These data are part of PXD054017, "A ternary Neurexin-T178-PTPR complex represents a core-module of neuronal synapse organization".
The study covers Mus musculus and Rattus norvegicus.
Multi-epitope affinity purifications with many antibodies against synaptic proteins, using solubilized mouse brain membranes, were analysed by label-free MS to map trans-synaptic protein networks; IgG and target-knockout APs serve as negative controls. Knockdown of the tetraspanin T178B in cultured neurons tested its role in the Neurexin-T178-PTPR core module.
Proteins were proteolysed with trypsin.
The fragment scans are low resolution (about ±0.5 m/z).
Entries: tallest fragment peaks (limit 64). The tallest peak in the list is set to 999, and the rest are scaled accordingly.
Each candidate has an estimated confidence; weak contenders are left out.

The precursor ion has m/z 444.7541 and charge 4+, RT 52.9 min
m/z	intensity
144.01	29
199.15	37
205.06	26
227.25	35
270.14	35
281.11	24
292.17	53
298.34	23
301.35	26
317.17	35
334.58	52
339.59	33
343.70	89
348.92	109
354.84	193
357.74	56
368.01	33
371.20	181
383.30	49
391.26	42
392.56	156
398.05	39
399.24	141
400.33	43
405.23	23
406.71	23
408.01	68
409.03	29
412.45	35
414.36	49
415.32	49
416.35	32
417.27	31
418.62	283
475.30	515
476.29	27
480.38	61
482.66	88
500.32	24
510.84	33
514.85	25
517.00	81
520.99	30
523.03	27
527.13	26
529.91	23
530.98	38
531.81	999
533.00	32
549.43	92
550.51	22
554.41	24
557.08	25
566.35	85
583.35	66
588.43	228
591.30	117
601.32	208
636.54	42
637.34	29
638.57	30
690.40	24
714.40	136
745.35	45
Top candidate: LRETTIIITVMDKDK
Probability: 0.99
Molecular formula: C77H138N20O25S | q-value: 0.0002 | Measured neutral mass: 1774.987 Da | Residues whose order the peaks leave open: L1-R2, T9-K15
Peak assignments: 270.14: b2; 371.20: a3; 392.56: y10^3; 399.24: b3; 400.33: b3 iso1; 418.62: y7^2; 475.30: y8^2; 500.32: b4; 531.81: y9^2; 588.43: y10^2; 601.32: b5; 714.40: b6